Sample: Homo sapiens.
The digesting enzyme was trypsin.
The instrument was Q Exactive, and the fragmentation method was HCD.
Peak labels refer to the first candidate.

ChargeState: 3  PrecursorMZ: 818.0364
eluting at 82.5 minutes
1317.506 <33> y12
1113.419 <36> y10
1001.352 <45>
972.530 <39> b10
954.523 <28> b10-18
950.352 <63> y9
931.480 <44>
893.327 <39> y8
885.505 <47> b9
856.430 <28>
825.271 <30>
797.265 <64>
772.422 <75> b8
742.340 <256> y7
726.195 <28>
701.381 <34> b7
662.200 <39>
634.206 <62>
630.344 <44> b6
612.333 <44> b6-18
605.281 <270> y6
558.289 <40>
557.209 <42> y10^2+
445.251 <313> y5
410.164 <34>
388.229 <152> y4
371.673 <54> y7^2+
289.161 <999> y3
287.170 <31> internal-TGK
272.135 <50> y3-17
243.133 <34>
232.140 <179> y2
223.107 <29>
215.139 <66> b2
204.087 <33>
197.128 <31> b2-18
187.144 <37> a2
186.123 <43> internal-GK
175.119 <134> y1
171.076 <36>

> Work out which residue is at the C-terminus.
R, arginine.

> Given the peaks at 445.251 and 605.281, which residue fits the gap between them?
That is a gap of 160.030, so it matches cysteine (C) with carbamidomethylation (residue mass 160.031).

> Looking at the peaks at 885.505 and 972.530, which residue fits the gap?
The residue mass of serine (S) is 87.032, which matches the gap of 87.025.

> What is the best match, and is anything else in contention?
LTTGKEAALSYGFYGC(triox)HC(cam)GVGGR [90%]

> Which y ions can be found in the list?
y1, y2, y3, y4, y5, y6, y7, y8, y9, y10 and y12.

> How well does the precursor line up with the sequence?
Taking 818.0389 as the calculated m/z, the error equals -3.0 ppm.

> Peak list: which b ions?
b2, b6, b7, b8, b9 and b10.